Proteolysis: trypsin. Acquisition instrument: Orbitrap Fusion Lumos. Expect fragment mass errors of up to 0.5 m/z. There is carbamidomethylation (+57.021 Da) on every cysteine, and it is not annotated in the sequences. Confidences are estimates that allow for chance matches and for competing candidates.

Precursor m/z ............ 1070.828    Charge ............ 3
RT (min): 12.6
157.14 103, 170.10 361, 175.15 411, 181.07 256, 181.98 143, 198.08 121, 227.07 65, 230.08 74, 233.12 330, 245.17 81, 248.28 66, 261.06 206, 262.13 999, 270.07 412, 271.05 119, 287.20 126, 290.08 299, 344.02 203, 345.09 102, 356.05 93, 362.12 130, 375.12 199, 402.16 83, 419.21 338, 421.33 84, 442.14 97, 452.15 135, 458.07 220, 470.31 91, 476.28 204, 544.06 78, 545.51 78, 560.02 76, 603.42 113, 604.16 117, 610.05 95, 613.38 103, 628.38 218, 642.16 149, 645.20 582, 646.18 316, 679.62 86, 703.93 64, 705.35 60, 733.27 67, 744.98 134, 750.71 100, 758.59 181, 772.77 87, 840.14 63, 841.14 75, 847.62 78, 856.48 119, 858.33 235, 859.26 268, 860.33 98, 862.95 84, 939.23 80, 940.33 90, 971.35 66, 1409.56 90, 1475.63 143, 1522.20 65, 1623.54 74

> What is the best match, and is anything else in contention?
NM[Oxidation]ITQYWPDRETAPGDISPYTIPEEDR
Confidence: 0.99
Alternative assignments: n/a

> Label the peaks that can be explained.
157.14 -> y1-H2O, 175.15 -> y1, 245.17 -> b2-NH3, 262.13 -> b2, 290.08 -> y2, 375.12 -> b3, 402.16 -> y3-NH3, 419.21 -> y3, 476.28 -> b4, 604.16 -> b5, 628.38 -> y5-NH3, 645.20 -> y5, 646.18 -> y5 isotope, 758.59 -> y6, 859.26 -> y7, 1475.63 -> y25^2+

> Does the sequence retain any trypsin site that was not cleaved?
1, on the C-terminal side of R10.

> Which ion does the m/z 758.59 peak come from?
Ion y6 is the peak at m/z 758.59: the last 6 residues (IPEEDR), charge 1+.

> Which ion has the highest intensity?
The peak at m/z 262.13 belongs to b2, i.e. the first 2 residues (NM), charge 1+.

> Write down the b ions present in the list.
b2, b3, b4 and b5.